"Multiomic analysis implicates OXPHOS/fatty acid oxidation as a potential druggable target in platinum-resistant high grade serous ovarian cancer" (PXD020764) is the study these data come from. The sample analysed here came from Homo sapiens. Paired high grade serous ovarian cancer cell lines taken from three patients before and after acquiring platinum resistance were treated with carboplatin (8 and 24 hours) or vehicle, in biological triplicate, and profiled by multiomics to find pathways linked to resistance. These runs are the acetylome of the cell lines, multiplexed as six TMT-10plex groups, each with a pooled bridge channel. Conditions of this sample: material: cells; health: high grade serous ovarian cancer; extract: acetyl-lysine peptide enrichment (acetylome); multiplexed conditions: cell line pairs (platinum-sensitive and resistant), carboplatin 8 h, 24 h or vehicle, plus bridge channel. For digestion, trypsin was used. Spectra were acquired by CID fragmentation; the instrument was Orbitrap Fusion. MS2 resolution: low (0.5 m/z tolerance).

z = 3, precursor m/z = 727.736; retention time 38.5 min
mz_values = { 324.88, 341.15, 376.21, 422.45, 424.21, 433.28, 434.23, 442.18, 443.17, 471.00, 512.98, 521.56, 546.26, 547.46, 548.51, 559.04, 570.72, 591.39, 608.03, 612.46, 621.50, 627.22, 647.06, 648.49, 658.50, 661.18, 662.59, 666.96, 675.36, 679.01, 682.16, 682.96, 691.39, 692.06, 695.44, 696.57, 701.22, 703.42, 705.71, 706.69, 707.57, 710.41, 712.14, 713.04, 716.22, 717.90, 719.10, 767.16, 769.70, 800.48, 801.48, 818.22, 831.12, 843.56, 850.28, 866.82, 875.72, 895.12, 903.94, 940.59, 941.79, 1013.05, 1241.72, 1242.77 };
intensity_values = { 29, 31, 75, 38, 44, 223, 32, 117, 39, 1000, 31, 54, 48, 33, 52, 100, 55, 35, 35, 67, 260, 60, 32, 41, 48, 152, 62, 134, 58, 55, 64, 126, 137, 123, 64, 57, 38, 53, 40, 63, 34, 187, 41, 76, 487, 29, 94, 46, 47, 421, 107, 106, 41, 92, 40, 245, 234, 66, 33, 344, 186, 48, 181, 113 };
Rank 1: [+229.1629]-QSNVAAPGDATPPAEK[+42.0106]K[+229.1629], probability 99%
Theoretical neutral mass: 2180.1843 Da
Intensity explained: 39%
Bonds covered: 5 of 16
From protein: Serine/threonine-protein phosphatase 1 regulatory subunit 10 (PPP1R10, Q96QC0)
Neutral mass: 2180.186 Da
Matched peaks:
ion	m/z
y1	376.21
y6++	471.00
b11++	621.50
y3	675.36
y11++	691.39
b6	800.48
b6 iso1	801.48
y5	843.56
y6	940.59
b11	1241.72
b11 iso1	1242.77